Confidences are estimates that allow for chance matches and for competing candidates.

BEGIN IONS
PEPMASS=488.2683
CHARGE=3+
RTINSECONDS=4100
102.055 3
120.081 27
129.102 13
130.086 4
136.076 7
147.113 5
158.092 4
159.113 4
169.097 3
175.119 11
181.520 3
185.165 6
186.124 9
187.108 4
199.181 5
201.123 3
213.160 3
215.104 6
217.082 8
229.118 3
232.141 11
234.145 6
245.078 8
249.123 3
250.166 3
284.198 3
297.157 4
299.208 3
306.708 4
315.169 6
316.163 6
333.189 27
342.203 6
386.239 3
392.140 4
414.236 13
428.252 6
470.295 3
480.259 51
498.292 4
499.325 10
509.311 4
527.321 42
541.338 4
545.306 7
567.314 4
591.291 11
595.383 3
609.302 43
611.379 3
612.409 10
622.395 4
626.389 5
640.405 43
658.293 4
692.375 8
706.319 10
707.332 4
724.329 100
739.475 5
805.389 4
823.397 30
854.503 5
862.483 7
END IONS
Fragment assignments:
y(1) +R	175.119
y(2) +G	232.141
y(3) +T	333.189
y(4) +F	480.259
y(5) +E	609.302
y(6) +D	724.329
y(7) +V	823.397
b(2) +GK	186.124
b(3) +E	315.169
b(4) +V	414.236
b(5) +L	527.321
b(6) +I	640.405
b(7) +V	739.475
b(8) +D	854.503
y(1)-NH3	158.092
y(3)-NH3	316.163
y(5)-H2O	591.291
y(6)-H2O	706.319
y(7)-H2O	805.389
b(2)-NH3	169.097
b(3)-H2O	297.157
b(5)-H2O	509.311
b(6)-H2O	622.395
a(4)	386.239
a(5)	499.325
a(6)	612.409
internal-VL-CO	185.165
internal-VD-CO	187.108
internal-EV-CO	201.123
internal-VL	213.160
internal-VD	215.104
internal-DE-CO	217.082
internal-EV	229.118
internal-DE	245.078
internal-FT	249.123
internal-EVL	342.203
imm(E)	102.055
imm(F)	120.081
Hits:
#1 GKEVLIVDEFTGR, almost certain, 99%
Theoretical neutral mass: 1461.7827 Da; Bonds covered: 11 of 12; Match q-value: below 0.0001

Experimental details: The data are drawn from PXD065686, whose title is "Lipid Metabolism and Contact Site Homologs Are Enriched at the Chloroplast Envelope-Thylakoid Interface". Species of origin: Lathyrus oleraceus. Experimental condition: material: chloroplast membrane fraction; extract: sucrose gradient membrane fraction, in-gel tryptic digest. The enzyme used for digestion was trypsin. The data come from Orbitrap Eclipse.